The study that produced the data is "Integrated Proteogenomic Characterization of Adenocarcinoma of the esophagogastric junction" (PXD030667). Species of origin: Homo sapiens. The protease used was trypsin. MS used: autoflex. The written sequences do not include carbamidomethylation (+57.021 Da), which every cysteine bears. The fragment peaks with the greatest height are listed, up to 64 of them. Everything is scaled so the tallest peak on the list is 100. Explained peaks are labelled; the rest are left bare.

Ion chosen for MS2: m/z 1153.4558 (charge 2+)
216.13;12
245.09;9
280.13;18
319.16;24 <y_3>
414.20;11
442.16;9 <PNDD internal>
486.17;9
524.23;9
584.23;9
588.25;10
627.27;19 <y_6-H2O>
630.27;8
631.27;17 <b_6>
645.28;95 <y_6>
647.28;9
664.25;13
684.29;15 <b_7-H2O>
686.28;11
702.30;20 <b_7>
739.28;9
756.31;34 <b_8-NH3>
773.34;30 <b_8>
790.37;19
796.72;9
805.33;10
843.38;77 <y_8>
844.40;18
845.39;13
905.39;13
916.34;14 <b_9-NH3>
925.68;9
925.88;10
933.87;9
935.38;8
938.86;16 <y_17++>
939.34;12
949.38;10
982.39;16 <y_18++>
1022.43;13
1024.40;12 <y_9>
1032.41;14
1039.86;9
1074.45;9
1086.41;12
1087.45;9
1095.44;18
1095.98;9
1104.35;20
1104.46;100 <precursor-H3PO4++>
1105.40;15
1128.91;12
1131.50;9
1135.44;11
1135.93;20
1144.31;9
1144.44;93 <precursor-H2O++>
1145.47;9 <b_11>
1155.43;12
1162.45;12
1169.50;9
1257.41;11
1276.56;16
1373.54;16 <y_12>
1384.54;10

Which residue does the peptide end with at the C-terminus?
Lysine, K.

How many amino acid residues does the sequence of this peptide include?
Number of residues: 21.

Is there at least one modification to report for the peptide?
Yes, phosphorylation on T13.

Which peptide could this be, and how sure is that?
ENVSSNAACPDHT(+79.97)PTPNDDGK, probability 0.95

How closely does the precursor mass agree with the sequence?
The theoretical m/z is 1153.4550, which gives an error of +0.7 ppm.

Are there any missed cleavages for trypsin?
No missed sites.

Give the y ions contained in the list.
y3, y6, y8, y9, y12, y17 and y18.